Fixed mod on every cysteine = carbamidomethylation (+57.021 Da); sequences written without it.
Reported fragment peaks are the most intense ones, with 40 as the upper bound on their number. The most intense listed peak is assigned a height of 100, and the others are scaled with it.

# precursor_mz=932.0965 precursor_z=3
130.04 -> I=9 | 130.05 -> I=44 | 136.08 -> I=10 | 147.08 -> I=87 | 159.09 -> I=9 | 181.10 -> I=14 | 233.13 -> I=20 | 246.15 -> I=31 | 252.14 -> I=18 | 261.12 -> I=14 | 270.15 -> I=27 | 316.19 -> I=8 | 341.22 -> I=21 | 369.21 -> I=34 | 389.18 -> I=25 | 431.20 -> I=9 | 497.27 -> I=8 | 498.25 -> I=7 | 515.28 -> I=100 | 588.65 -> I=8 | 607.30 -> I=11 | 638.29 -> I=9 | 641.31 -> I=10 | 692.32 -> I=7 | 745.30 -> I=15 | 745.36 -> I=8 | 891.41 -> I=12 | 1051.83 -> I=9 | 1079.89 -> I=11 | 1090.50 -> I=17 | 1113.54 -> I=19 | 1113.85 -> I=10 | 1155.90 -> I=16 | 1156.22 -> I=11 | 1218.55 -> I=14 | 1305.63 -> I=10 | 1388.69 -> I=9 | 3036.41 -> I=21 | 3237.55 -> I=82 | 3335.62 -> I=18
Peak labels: 147.08: y1 +Q, 246.15: y2 +V, 515.28: y5 +PTA, 431.20: b4, 692.32: b7 +FGG, 891.41: b10 +AGA, 1090.50: b12 +AQ, 1218.55: b13 +Q, 1388.69: b15 +GL, 130.05: y1-NH3, 497.27: y5-H2O, 252.14: internal PTA-H2O, 270.15: internal PTA, 369.21: internal VPTA
Leading candidate: LAMDFGGAGAAQQGLTDSCQSGGVPTAVQ
Confidence: probable
Modified residues: only the fixed ones
Chemical formula: C115H184N34O43S2
Monoisotopic mass: 2793.2698 Da
Mass error: -0.8 ppm
Matched intensity: 51%
Bonds covered: 9 of 28
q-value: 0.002
From protein: Polyadenylate-binding protein 4 (PABPC4, Q13310)
Protein's organism: Homo sapiens
Measured neutral mass: 2793.268 Da
Order not shown by the fragments: L1-D4, F5-G7, A8-A10, A11-Q12, G14-L15, T16-V24, P25-A27

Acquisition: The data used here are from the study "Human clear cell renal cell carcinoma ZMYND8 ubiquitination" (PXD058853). The origin of the sample is Homo sapiens. Proteins were digested with trypsin. Instrument = LTQ Orbitrap Elite. Multiply charged fragments may be listed at their singly charged m/z, since the data were charge-deconvoluted.